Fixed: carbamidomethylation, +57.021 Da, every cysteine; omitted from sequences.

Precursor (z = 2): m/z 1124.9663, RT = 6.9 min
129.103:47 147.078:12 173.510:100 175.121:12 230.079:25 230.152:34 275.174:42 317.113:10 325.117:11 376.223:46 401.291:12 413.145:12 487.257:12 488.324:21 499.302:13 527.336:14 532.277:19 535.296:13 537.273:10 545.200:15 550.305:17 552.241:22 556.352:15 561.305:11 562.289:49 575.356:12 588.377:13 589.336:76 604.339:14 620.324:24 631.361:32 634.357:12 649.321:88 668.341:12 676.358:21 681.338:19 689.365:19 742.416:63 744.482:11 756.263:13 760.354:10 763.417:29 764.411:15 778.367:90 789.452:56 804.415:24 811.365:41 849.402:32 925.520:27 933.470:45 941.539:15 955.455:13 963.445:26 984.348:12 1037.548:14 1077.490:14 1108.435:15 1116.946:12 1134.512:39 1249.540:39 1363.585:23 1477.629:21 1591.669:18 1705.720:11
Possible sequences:
1) NDSNNNNNNNGNNAESGETKQ: 0.99
Mass error: +9.2 ppm
Intensity explained: 33%
Bonds covered: 13 of 20
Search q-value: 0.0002
From protein: Import motor subunit, mitochondrial (SSC1, P0CS90)
Residues: 634-654
Observed mass: 2247.918 Da
Residues the ladder does not order: N1-D2, G17-E18
Fragment matches:
147.08  y1
275.17  y2
376.22  y3
562.29  y5
649.32  y6
778.37  y7
849.40  y8
963.45  y9
1077.49  y10
1134.51  y11
230.08  b2
317.11  b3
545.20  b5
487.26  y4-H2O
760.35  y7-H2O
413.15  b4-H2O
756.26  b7-NH3
984.35  b9-NH3

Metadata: Organism of origin: Saccharomyces cerevisiae. Protease for the digest: trypsin. Note that fragmentation was by HCD.